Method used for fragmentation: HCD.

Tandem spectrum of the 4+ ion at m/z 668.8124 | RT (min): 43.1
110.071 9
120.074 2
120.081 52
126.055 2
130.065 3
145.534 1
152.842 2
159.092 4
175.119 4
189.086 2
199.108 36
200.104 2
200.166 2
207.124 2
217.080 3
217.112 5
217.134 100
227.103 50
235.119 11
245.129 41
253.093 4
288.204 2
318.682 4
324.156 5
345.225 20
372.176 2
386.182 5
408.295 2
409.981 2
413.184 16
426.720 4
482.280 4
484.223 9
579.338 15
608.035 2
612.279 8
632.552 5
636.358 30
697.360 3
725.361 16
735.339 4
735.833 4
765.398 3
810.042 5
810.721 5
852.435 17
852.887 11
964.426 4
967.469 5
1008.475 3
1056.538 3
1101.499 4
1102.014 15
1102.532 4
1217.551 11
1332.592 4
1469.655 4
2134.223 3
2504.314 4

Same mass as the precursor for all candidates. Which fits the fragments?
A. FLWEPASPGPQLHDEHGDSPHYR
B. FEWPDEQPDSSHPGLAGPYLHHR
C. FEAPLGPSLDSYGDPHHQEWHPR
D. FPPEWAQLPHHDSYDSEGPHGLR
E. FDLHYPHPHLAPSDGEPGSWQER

Option D, FPPEWAQLPHHDSYDSEGPHGLR. Matched b and y ions stand at 1 for A, 1 for B, 2 for C, 19 for D and 1 for E.

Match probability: 0.99
Ion assignments:
- 110.071: Imm-H
- 120.081: Imm-F
- 159.092: Imm-W
- 175.119: y1
- 189.086: internal SE-CO
- 199.108: internal PE-CO
- 200.104: internal AQ
- 207.124: internal PH-CO
- 217.080: internal SE
- 217.134: a2
- 227.103: internal PE
- 235.119: internal PH
- 245.129: b2
- 253.093: internal HD
- 288.204: y2
- 318.682: y6++
- 324.156: internal PPE
- 345.225: y3
- 372.176: internal PHH
- 386.182: internal WAQ
- 413.184: internal PEW
- 426.720: y8++
- 482.280: y4
- 484.223: internal PEWA
- 579.338: y5
- 612.279: internal PEWAQ
- 636.358: y6
- 725.361: internal PEWAQL
- 735.339: y13++
- 765.398: y7
- 810.042: y21+++
- 852.435: y8
- 964.426: y17-NH3++
- 967.469: y9
- 1008.475: y18++
- 1101.499: y19++
- 1217.551: y11
- 1332.592: y12
- 1469.655: y13